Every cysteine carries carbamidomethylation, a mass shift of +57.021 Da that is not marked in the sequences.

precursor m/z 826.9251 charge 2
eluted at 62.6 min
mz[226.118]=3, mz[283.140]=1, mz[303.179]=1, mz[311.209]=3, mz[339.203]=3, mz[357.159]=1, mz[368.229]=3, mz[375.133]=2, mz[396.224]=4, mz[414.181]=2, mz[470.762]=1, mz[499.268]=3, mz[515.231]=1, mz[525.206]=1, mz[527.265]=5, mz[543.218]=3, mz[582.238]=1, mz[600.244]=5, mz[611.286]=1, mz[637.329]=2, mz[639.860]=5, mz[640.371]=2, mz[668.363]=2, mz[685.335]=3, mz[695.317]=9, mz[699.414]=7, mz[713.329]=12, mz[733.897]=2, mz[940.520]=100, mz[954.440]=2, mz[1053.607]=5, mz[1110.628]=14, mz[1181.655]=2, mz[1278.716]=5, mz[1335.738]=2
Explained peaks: 940.520 = y10, 1110.628 = y12, 713.329 = b8, 695.317 = b8-H2O, 699.414 = y7, 1053.607 = y11, 639.860 = y14 2+, 1278.716 = y14, 600.244 = b7, 685.335 = a8, 226.118 = internal GPA, 339.203 = internal PAGI, 543.218 = b6, 954.440 = b11, 375.133 = b4, 1181.655 = y13, 668.363 = y15 2+, 733.897 = y16 2+, 1335.738 = y15, 582.238 = b7-H2O, 357.159 = internal MGPA, 470.762 = y10 2+, 283.140 = internal GPAG, 303.179 = y3, 515.231 = a6, 525.206 = b6-H2O
Sequence: GEMGPAGIP[Oxidation]GAP[Oxidation]GLLGAR
Est. probability: 70%
Other contenders: something else (prob. 30%)
Neutral mass: 1651.836 Da

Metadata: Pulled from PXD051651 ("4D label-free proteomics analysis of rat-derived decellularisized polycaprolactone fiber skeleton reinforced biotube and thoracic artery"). The sample comes from Rattus norvegicus. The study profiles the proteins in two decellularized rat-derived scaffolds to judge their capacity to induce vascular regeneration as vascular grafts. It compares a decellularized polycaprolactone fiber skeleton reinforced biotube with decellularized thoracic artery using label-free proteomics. Sample details: material: decellularized polycaprolactone fiber reinforced biotube. Enzymatic digestion was performed using trypsin. Run on Orbitrap Fusion, fragmented with HCD.